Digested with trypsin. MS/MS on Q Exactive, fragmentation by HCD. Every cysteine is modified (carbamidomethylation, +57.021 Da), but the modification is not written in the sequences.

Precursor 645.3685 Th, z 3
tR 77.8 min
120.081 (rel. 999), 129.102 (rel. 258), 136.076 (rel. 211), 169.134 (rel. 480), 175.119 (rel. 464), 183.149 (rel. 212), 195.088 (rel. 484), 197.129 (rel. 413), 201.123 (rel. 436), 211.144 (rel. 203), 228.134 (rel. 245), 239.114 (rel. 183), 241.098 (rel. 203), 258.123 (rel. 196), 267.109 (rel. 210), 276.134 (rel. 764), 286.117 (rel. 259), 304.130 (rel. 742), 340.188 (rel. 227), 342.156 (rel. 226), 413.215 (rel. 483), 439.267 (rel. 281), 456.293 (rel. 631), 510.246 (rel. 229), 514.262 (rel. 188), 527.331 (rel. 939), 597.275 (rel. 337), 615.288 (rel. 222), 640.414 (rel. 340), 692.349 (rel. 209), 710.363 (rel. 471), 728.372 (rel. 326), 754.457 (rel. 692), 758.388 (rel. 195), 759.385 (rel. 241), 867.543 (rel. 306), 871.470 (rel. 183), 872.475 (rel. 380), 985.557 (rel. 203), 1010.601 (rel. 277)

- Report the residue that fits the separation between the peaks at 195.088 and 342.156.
  Between the peaks lies a gap of 147.068, matching phenylalanine (F), for which the residue mass is 147.068.

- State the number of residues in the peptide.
  It has 18 residues.

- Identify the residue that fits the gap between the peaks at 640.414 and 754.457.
  Here the gap is 114.043, a match for asparagine (N) with its residue mass of 114.043.

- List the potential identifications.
  1) GHFSVSIPVE[Methyl]LNIAPIAR	0.90

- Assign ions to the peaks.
  120.081 is imm. F, 169.134 is internal PV-CO, 175.119 is y1, 183.149 is internal IP-CO, 195.088 is b2, 197.129 is internal PV, 201.123 is internal SI, 211.144 is internal IP, 228.134 is internal LN, 340.188 is internal PVE[Methyl], 342.156 is b3, 413.215 is b8^2, 439.267 is y4-NH3, 456.293 is y4, 510.246 is b5-H2O, 527.331 is y5, 597.275 is b6-H2O, 615.288 is b6, 640.414 is y6, 710.363 is b7-H2O, 728.372 is b7, 754.457 is y7, 867.543 is y8, 1010.601 is y9

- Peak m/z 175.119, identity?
  The signal at m/z 175.119 corresponds to y1, namely the last residue (R), charge 1+.

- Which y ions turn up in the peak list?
  y1, y4, y5, y6, y7, y8 and y9.

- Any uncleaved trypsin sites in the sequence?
  No missed cleavages.